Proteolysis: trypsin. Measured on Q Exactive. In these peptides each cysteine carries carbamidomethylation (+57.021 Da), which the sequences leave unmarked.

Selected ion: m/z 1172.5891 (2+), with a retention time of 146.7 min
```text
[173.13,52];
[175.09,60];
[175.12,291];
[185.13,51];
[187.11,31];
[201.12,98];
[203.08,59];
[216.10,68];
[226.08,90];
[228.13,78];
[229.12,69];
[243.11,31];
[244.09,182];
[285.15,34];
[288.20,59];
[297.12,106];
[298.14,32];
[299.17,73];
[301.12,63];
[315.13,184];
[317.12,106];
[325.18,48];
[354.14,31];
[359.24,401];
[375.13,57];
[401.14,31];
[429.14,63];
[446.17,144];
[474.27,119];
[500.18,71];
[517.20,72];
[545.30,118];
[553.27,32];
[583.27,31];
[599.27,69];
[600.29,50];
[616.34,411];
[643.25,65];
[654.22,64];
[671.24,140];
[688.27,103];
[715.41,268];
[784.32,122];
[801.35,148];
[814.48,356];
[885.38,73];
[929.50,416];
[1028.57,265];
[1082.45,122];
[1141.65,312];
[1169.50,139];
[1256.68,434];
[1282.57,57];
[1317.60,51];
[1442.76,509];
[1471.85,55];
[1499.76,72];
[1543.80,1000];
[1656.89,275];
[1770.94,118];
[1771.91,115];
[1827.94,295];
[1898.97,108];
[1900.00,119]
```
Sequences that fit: no confident match
Observed mass: 2343.164 Da